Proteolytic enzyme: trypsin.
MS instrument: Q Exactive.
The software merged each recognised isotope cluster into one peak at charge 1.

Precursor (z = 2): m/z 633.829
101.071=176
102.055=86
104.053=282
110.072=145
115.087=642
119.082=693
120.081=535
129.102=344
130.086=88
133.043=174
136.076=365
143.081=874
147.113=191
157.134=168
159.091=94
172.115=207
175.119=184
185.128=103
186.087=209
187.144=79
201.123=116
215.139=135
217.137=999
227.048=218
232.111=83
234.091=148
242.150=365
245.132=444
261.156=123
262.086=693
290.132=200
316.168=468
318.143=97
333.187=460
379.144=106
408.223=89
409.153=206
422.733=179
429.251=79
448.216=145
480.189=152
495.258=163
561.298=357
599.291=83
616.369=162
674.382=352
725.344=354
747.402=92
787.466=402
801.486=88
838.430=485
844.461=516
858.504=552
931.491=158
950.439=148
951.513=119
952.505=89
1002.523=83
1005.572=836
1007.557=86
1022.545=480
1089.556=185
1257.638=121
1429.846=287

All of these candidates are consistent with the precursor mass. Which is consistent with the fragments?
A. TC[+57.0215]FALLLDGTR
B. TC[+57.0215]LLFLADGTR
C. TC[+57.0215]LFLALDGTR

The answer is A.

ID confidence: 99%
Assignments:
120.081	imm F
133.043	imm C(cam)
175.119	y1
234.091	a2
262.086	b2
333.187	y3
379.144	int. C[+57.0215]FA
409.153	b3
448.216	y4
480.189	b4
561.298	y5
674.382	y6
787.466	y7
858.504	y8
1005.572	y9